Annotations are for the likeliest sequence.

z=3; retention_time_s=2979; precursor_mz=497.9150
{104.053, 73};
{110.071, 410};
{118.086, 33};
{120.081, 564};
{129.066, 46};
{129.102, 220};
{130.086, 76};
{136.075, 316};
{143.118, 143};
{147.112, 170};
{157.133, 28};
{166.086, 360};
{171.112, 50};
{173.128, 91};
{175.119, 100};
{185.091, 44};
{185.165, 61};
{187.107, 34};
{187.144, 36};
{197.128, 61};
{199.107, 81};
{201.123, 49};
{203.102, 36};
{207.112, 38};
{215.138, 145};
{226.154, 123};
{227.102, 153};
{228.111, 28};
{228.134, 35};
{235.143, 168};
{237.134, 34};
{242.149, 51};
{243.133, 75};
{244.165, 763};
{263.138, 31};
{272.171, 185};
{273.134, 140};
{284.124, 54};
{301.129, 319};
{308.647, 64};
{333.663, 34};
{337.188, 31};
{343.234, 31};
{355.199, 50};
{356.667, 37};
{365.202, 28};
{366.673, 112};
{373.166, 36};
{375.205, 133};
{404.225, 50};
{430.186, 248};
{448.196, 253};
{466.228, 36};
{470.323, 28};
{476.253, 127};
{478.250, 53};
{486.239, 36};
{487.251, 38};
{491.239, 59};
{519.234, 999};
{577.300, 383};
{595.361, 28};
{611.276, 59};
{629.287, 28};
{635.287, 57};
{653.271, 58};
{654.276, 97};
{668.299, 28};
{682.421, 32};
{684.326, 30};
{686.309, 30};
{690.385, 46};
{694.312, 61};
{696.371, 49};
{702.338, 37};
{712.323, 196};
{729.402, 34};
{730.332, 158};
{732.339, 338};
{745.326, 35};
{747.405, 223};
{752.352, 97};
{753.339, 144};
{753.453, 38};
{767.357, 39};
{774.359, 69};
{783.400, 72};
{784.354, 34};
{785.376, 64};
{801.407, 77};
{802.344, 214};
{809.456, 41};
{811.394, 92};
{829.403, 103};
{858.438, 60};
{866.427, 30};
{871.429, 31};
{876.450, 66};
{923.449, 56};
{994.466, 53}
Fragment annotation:
147.112,y1
244.165,y2
375.205,y3
476.253,y4
577.300,y5
690.385,y6
747.405,y7
876.450,y8
487.251,y9++
301.129,b2
448.196,b3
519.234,b4
308.647,b5++
745.326,b6
373.166,b6++
802.344,b7
129.102,y1-H2O
130.086,y1-NH3
226.154,y2-H2O
365.202,y7-H2O++
858.438,y8-H2O
478.250,y9-H2O++
430.186,b3-H2O
273.134,a2
491.239,a4
774.359,a7
143.118,internal-GL-CO
171.112,internal-GL
185.091,internal-TT-H2O
187.144,internal-LT-CO
197.128,internal-LT-H2O
199.107,internal-PE-CO
203.102,internal-TT
215.138,internal-LT
227.102,internal-PE
284.124,internal-PEG
104.053,immonium M
110.071,immonium H
120.081,immonium F
136.075,immonium Y
Potential peptides: {"HYFAPEGLTTMPK": "99%"}
PTMs: none
Chemical formula: C69H102N16O19S
Theoretical neutral mass: 1490.7228 Da
Cleavages seen: 11 of 12
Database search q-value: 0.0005
Protein match: Inter-alpha-trypsin inhibitor heavy chain H4 (ITIH4, Q14624)

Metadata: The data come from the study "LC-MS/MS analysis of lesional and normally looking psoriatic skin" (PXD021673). In terms of species, the sample is from Homo sapiens. Label-free proteomics of skin biopsies comparing lesional and normally looking (uninvolved) skin of plaque psoriasis patients with skin of healthy volunteers. Each patient gave a paired lesional and uninvolved biopsy; volunteers gave one biopsy each (5 per group). Differentially expressed proteins were examined for metabolic changes and estrogen-responsive proteins. The sample: material: healthy skin; clinical group: healthy volunteer. Enzyme: trypsin. Note that the data were acquired on Q Exactive with HCD fragmentation.